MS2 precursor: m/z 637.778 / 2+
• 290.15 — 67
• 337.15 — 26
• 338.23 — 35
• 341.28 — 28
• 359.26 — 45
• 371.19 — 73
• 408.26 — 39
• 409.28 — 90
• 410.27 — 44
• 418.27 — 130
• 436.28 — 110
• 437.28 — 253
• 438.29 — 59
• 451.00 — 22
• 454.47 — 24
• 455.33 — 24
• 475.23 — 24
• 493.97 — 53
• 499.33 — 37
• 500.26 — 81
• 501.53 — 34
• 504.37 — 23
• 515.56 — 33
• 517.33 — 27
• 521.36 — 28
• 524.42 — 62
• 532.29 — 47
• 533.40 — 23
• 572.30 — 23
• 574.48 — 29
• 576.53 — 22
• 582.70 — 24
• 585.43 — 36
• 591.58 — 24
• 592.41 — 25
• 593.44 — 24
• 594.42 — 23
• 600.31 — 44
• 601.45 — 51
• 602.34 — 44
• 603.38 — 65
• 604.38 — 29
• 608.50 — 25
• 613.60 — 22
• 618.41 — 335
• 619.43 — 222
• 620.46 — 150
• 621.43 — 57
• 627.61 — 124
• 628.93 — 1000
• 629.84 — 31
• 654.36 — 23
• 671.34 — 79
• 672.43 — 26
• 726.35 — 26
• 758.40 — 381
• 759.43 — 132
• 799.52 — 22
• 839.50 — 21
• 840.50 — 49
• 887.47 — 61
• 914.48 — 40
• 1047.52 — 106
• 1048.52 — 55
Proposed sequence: QVC(cam)EPENPC(pam)K
Confidence: more likely than not
Measured neutral mass: 1273.541 Da
Ion assignments:
| m/z | ion |
|---|---|
| 628.93 | precursor-H2O++ |
| 758.40 | y6+ |
| 759.43 | y6+ M+1 |
| 418.27 | y3+ |
| 1047.52 | y8+ |
| 500.26 | b4-NH3+ |
| 371.19 | b3-NH3+ |
| 887.47 | y7+ |
| 1048.52 | y8+ M+1 |
| 532.29 | y4+ |
| 499.33 | b4-H2O+ |
| 517.33 | b4+ |
| 726.35 | b6-NH3+ |
| 839.50 | b7-H2O+ |

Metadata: Sample: Homo sapiens. Conditions of this sample: material: carotid atherosclerotic plaque tissue; clinical group: carotid atherosclerosis; method: SDS-PAGE in-gel tryptic digest, label-free LC-MS/MS; fraction: gel band 2. The protease used was trypsin. MS2 fragmentation method: CID. Fragment tolerance: 0.5 m/z.